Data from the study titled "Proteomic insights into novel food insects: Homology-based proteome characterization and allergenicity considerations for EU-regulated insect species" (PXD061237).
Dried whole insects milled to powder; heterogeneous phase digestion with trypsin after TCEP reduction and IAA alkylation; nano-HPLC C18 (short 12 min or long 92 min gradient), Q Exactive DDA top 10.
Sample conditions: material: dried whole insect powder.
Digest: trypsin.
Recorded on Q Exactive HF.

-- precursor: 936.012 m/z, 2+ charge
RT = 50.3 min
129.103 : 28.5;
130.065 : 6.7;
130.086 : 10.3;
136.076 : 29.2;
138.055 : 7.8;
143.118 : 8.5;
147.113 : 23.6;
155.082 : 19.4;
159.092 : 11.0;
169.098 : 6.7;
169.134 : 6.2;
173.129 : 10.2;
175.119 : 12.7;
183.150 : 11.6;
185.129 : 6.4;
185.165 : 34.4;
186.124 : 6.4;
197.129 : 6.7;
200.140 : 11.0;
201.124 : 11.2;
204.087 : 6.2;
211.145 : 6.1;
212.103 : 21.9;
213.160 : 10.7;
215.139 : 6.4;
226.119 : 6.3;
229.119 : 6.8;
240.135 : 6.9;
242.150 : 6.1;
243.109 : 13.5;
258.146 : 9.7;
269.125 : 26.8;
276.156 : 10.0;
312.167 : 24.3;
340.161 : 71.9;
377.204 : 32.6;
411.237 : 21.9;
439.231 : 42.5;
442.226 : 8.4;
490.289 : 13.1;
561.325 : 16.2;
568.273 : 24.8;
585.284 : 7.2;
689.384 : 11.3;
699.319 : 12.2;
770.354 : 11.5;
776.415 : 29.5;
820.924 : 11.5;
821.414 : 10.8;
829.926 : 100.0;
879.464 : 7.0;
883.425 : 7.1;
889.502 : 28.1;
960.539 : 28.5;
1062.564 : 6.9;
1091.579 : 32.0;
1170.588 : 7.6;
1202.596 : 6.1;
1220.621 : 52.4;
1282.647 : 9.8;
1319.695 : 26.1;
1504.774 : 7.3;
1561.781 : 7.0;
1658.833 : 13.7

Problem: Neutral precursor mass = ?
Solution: The calculation (m/z − 1.00728) × 2 returns 1870.009 Da.

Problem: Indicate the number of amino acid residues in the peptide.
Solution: Residue count: 19.

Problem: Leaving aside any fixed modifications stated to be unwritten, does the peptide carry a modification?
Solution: No modifications to list.

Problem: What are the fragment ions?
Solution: 129.10 is y1-H2O+ | 130.09 is y1-NH3+ | 147.11 is y1+ | 155.08 is internal PG | 169.13 is internal VP-CO | 173.13 is internal LS-CO | 185.13 is internal AL | 185.17 is a2+ | 197.13 is internal VP | 201.12 is internal LS | 212.10 is internal PGG | 213.16 is b2+ | 215.14 is internal LT | 229.12 is internal VE | 243.11 is internal GGGA | 258.15 is y2-H2O+ | 269.13 is internal PGGG | 276.16 is y2+ | 340.16 is internal PGGGA | 377.20 is y3+ | 439.23 is internal PGGGAV | 490.29 is y4+ | 561.33 is y5+ | 689.38 is y6+ | 776.42 is y7+ | 820.92 is y17-H2O++ | 821.41 is y17-NH3++ | 829.93 is y17++ | 879.46 is y18++ | 889.50 is y8+ | 960.54 is y9+ | 1091.58 is y10+ | 1220.62 is y11+ | 1319.70 is y12+ | 1504.77 is y15+ | 1561.78 is y16+ | 1658.83 is y17+

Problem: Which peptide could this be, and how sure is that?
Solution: LVPGGGAVEMALSQALTEK (prob. 0.99)

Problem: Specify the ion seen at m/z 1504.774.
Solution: m/z 1504.774 is due to y15+, that is, the last 15 residues (GGAVEMALSQALTEK), charge 1+.

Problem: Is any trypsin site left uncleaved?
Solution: Count: 0.